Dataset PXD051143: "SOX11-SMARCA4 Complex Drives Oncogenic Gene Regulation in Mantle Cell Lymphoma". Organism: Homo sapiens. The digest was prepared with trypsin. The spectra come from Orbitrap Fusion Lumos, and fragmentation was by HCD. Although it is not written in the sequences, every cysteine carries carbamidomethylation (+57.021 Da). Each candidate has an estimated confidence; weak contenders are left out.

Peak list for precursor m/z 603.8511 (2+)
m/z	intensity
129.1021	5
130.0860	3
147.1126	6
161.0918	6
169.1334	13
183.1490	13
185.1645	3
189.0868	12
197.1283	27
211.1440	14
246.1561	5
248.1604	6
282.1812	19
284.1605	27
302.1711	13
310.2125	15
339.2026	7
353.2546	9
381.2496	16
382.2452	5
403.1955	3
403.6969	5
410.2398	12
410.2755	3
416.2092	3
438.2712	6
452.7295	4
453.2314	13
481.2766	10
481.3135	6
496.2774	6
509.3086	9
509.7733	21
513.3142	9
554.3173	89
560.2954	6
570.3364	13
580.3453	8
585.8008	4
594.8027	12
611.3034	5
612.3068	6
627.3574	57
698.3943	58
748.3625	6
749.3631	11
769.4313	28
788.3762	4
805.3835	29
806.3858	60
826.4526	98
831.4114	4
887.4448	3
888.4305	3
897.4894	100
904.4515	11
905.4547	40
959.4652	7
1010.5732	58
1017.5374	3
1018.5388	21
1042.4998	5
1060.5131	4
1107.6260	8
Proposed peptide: ALGPLQGPALGGR
Estimated probability: 0.65
Fragment matches: 627.36 [y7+]; 570.34 [y6+]; 580.35 [b6+]; 339.20 [b4+]
Likely interfering peptide: STLVGHDTFTK (2+), giving 147.11 [y1+]; 189.09 [b2+]; 248.16 [y2+]; 302.17 [b3+]; 496.28 [y4+]; 611.30 [y5+]; 748.36 [y6+]; 805.38 [y7+]; 904.45 [y8+]; 1017.54 [y9+]